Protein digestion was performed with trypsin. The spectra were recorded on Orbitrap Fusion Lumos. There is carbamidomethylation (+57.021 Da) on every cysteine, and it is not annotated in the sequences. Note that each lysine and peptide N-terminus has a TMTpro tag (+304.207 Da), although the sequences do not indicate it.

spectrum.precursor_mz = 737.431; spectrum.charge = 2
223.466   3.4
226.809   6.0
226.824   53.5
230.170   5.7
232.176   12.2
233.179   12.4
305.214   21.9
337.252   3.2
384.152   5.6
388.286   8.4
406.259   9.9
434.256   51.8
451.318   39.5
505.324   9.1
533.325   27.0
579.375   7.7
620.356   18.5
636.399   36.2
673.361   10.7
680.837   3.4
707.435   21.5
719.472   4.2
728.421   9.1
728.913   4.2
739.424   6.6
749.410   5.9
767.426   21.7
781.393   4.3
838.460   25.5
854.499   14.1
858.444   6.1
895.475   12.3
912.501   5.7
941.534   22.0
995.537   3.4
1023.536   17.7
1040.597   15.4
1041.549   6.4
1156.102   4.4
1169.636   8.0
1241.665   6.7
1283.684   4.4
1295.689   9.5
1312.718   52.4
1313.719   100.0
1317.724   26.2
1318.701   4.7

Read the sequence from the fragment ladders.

With m/z 737.431 and charge 2+, the precursor has a neutral mass of 1472.847 Da.

Here is the y series, read from the C-terminus and starting from water plus a proton (19.018):
y1 451.318: +432.300 = K(+304.21)
y2 579.375: +128.057 = Q
y3 636.399: +57.024 = G
y4 707.435: +71.036 = A
y5 854.499: +147.064 = F
y6 941.534: +87.035 = S
y7 1040.597: +99.063 = V
Whole peptide (MH+) minus the last y ion: 433.26 = E with the terminal +304.21

b ions: N-terminus first, starting mass one proton (1.007):
b1 434.256: +433.249 = E with the terminal +304.21
b2 533.325: +99.069 = V
b3 620.356: +87.031 = S
b4 767.426: +147.070 = F
b5 838.460: +71.034 = A
b6 895.475: +57.015 = G
b7 1023.536: +128.061 = Q
Delta (MH+ - H2O - last b): 432.31 = K(+304.21)

The peptide matched here is EVSFAGQK; its mass is calculated as 1472.848 Da.

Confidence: 0.99
Fragment annotation: intact tag at 305.214 | a1 at 406.259 | b1 at 434.256 | y1 at 451.318 | a2 at 505.324 | b2 at 533.325 | y2 at 579.375 | b3 at 620.356 | y3 at 636.399 | y4 at 707.435 | precursor-18^2+ at 728.421 | precursor-17^2+ at 728.913 | a4 at 739.424 | b4-18 at 749.410 | b4 at 767.426 | b5 at 838.460 | y5 at 854.499 | b6 at 895.475 | y6 at 941.534 | b7 at 1023.536 | y7 at 1040.597